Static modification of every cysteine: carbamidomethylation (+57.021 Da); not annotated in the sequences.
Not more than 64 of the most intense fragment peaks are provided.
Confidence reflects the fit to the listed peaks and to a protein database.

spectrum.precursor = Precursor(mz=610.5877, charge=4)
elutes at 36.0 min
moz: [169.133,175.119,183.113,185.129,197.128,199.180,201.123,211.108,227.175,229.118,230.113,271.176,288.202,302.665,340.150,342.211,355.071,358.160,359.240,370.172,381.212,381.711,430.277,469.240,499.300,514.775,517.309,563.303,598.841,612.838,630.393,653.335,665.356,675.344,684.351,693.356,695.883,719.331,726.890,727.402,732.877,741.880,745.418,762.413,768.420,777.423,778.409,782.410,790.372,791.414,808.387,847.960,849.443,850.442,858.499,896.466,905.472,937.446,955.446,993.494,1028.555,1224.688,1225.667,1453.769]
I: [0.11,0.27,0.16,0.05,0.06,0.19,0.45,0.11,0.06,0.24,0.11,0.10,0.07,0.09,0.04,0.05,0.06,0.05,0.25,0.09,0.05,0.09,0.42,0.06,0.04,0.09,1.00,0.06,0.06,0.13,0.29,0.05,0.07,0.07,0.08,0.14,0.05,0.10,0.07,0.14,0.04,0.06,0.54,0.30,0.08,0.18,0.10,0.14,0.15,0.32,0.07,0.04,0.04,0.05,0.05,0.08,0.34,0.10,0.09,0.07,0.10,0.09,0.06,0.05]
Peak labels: 169.133 (int PV-CO); 175.119 (y1); 185.129 (int AL); 197.128 (int PV); 201.123 (a2); 211.108 (b2-H2O); 229.118 (b2); 230.113 (int SAA); 271.176 (y2-NH3); 288.202 (y2); 340.150 (b3-H2O); 342.211 (y3-NH3); 358.160 (b3); 359.240 (y3); 430.277 (y4); 499.300 (y5-H2O); 517.309 (y5); 630.393 (y6); 684.351 (b12-H2O^2); 693.356 (b12^2); 727.402 (y7-H2O); 732.877 (b13-H2O^2); 741.880 (b13^2); 745.418 (y7); 782.410 (b14-H2O^2); 791.414 (b14^2); 847.960 (b15^2); 858.499 (y8); 896.466 (b16-H2O^2); 905.472 (b16^2)
Candidates:
1. EVEPVKREPYTGPVIDLSAALR 99%
Modified residues: none; Monoisotopic mass: 2438.3169 Da; Precursor mass error: +2.0 ppm; Bond coverage: 12 of 21; Species: Echinococcus multilocularis; Measured neutral mass: 2438.322 Da; Order not shown by the fragments: E1-V2, P4-G12
Probable second peptide in the scan: EEVIHEAFLPSNAVFK (3+), giving 665.356 (y6); 762.413 (y7); 808.387 (b7); 955.446 (b8)

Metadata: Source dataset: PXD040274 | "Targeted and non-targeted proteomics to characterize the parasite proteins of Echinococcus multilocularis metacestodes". Sample species: Echinococcus multilocularis. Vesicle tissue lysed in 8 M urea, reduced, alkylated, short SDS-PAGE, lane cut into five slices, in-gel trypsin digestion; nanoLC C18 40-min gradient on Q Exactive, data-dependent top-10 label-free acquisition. Experimental condition: material: metacestode vesicle tissue; method: nanoLC C18, Q Exactive, data-dependent label-free. Digestion of the proteins employed trypsin. Precursors were fragmented using HCD.